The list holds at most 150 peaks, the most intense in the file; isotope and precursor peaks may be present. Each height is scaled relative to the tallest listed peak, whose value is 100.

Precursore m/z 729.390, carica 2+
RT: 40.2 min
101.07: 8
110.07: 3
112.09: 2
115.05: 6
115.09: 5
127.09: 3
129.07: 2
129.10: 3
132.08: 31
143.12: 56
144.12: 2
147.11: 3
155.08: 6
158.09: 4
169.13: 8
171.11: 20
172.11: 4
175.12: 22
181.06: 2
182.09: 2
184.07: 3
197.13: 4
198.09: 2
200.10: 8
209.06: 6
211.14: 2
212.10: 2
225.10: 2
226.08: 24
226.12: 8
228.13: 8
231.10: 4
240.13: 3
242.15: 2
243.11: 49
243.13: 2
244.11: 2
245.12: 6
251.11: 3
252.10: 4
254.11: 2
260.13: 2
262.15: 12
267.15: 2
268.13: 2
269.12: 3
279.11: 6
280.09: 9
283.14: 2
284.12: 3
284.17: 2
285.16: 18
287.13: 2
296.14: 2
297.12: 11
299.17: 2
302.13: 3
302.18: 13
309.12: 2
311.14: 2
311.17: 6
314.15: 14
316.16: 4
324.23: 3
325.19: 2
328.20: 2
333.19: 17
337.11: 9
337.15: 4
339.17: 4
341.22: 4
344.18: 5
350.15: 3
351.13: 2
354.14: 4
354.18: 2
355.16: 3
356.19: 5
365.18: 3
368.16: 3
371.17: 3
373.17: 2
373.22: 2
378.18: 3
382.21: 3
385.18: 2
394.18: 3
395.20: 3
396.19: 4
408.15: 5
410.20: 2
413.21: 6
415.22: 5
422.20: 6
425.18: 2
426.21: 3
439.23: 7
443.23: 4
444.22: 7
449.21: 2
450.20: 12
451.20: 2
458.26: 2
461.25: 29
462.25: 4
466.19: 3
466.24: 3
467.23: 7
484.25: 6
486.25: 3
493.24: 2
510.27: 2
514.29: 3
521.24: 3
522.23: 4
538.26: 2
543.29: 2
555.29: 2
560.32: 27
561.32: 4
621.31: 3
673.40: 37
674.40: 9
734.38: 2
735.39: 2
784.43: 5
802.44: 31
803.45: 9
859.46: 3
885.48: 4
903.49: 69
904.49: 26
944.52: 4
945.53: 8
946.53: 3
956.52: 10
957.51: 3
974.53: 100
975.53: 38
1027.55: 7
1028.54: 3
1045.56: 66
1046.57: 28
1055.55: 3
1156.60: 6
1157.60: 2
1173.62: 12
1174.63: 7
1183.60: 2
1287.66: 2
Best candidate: GLNQAATELVQASR
P(correct): 99%
Modifications: none
Matched intensity: 72%
Bonds covered: 12 of 13
Observed mass: 1456.765 Da
Stretches of unproven order: G1-L2
Peak assignments:
ion	m/z
y9	974.53
y8	903.49
y10	1045.56
a2	143.12
int. NQ	243.11
y9 iso1	975.53
y6	673.40
y7	802.44
y4	461.25
y10 iso1	1046.57
y5	560.32
y8 iso1	904.49
y1	175.12
b2	171.11
b3	285.16
y3	333.19
int. NQA	314.15
y11	1173.62
y2	262.15
y9-H2O	956.52
y7 iso1	803.45
y6 iso1	674.40
int. LN	228.13
imm Q	101.07
int. QA	200.10
y4-NH3	444.22
b5-NH3	467.23
y10-H2O	1027.55
y11 iso1	1174.63
y11-NH3	1156.60
b5	484.25
b4	413.21
y2-NH3	245.12
int. TEL	344.18
y7-H2O	784.43
int. LNQ	356.19
int. ATEL	415.22
y5 iso1	561.32
int. QA-CO	172.11
int. LVQ	341.22
y3-NH3	316.16
b4-NH3	396.19
y1-NH3	158.09
y4-H2O	443.23
int. TE	231.10
y4 iso1	462.25
y8-H2O	885.48
int. QAS-H2O	269.12
int. ATE-H2O	284.12
y9-H2O iso1	957.51
int. ATE	302.13
b4-H2O	395.20
y10-NH3	1028.54
b5-H2O	466.24
b3-H2O	267.15
y12	1287.66
int. AATE	373.17
b3-NH3	268.13
int. VQA	299.17
y11-NH3 iso1	1157.60
y5-NH3	543.29
int. NQ iso1	244.11
int. EL	243.13
imm R-NH3	112.09
a2 iso1	144.12
b6	555.29
int. QAS	287.13
b6-NH3	538.26
int. NQAA	385.18

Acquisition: Species sampled: Homo sapiens. Conditions of this sample: clinical group: histologically normal; time: adult; material: platelets; extract: basic reversed-phase peptide fractionation; method: basic reversed-phase fractionation, LTQ Orbitrap Velos; fraction: 07. Fragmentation method: HCD.